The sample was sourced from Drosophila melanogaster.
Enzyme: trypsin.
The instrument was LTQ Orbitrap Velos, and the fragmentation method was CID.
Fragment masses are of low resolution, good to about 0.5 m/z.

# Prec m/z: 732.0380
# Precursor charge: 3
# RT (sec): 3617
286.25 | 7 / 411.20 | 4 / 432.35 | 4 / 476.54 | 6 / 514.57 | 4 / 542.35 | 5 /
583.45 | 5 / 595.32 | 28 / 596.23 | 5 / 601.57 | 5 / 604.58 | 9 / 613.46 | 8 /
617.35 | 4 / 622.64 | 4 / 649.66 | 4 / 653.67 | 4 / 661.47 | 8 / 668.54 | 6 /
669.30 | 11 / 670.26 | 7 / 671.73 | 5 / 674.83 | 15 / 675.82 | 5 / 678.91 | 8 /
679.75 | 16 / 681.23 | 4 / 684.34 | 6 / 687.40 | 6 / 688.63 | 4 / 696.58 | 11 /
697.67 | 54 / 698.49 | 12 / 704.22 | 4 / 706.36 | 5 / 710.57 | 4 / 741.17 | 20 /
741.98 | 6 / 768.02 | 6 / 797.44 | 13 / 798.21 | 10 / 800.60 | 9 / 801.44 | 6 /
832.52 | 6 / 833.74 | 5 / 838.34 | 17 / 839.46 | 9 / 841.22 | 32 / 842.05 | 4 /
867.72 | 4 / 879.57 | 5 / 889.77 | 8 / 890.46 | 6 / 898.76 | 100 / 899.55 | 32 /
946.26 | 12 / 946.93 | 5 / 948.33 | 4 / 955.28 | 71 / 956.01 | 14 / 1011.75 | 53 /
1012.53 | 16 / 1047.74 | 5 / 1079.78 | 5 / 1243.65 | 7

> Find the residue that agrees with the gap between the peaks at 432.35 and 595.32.
Between the peaks lies a gap of 162.97, matching tyrosine (Y), for which the residue mass is 163.06.

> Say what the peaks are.
432.35 is y3 +QER; 595.32 is y4 +Y; 838.34 is y6 +QD; 604.58 is y10^2; 697.67 is y12^2 +GE; 741.17 is y13^2 +S; 797.44 is y14^2 +L; 841.22 is y15^2 +S; 898.76 is y16^2 +D; 955.28 is y17^2 +L; 1011.75 is y18^2 +L; 674.83 is y18^3; 1243.65 is b13; 678.91 is b14^2 +L; 800.60 is b16^2 +QD; 613.46 is b13-H2O^2; 946.26 is b18^2 or y17-H2O^2; 596.23 is y4 13C; 839.46 is y6 13C

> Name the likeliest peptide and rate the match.
TALLDSLSGEKGALQDYQER
Chance of being right: 99%

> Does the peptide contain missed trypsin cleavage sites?
Yes: after K11 (1 in all).

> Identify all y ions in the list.
y3, y4, y6, y10, y12, y13, y14, y15, y16, y17 and y18.

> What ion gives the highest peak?
What appears at m/z 898.76 is y16^2, namely the last 16 residues (DSLSGEKGALQDYQER), charge 2+.